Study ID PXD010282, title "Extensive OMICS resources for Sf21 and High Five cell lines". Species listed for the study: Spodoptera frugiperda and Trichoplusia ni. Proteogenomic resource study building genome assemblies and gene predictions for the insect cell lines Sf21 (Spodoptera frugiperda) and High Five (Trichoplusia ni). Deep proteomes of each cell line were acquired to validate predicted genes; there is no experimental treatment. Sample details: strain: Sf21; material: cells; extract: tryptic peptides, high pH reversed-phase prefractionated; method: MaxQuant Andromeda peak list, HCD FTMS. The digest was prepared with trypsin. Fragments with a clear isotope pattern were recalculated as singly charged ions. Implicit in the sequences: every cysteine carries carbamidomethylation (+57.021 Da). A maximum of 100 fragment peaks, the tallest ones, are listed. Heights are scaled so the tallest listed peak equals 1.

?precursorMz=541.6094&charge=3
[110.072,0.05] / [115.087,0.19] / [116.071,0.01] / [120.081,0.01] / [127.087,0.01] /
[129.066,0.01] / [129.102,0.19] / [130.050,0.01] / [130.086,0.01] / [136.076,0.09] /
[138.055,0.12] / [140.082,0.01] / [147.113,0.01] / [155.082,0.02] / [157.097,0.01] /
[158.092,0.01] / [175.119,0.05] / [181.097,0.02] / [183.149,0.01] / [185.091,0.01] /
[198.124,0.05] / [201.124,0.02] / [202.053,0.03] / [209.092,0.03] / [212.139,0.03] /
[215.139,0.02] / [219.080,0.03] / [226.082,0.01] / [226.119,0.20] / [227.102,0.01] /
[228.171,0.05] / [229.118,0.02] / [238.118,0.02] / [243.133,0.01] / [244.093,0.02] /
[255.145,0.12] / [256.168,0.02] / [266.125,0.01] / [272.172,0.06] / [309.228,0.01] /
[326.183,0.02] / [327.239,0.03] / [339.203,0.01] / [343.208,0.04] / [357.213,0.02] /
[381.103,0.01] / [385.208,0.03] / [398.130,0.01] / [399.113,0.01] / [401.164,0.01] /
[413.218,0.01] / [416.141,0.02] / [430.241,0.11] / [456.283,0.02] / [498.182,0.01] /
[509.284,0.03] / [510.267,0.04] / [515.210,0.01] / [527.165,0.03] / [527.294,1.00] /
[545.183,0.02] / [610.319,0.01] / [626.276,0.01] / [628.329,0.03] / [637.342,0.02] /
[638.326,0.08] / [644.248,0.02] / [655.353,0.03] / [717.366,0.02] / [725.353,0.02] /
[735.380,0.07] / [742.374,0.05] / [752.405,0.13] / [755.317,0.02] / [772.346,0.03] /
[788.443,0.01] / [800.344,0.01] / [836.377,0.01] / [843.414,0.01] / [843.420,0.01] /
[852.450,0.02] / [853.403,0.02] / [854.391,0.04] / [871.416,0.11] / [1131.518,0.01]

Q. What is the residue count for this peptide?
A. 15 amino acid residues.

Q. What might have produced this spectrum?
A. VKVEGDNEPQPSAPR - high, 98%

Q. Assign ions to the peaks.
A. 175.119 = y_1; 272.172 = y_2; 343.208 = y_3; 430.241 = y_4; 527.294 = y_5; 655.353 = y_6; 752.405 = y_7; 228.171 = b_2; 327.239 = b_3; 456.283 = b_4; 628.329 = b_6; 742.374 = b_7; 871.416 = b_8; 158.092 = y_1-NH3; 255.145 = y_2-NH3; 326.183 = y_3-NH3; 413.218 = y_4-NH3; 509.284 = y_5-H2O; 510.267 = y_5-NH3; 637.342 = y_6-H2O; 638.326 = y_6-NH3; 735.380 = y_7-NH3; 309.228 = b_3-H2O; 610.319 = b_6-H2O; 725.353 = b_7-NH3; 853.403 = b_8-H2O; 854.391 = b_8-NH3; 843.420 = a_8; 157.097 = internal-PS-CO; 185.091 = internal-PS; 198.124 = internal-PQ-CO; 201.124 = internal-VE-CO; 209.092 = internal-EP-H2O; 226.082 = internal-NE-H2O; 226.119 = internal-PQ; 227.102 = internal-EP; 229.118 = internal-VE; 244.093 = internal-NE; 339.203 = internal-KVE-H2O; 357.213 = internal-KVE; 401.164 = internal-VEGD; 416.141 = internal-EGDN

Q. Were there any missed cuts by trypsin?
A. The chain stayed uncut after K2, which makes 1.

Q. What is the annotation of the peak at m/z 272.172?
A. m/z 272.172 is labelled y_2, which refers to the last 2 residues (PR), charge 1+.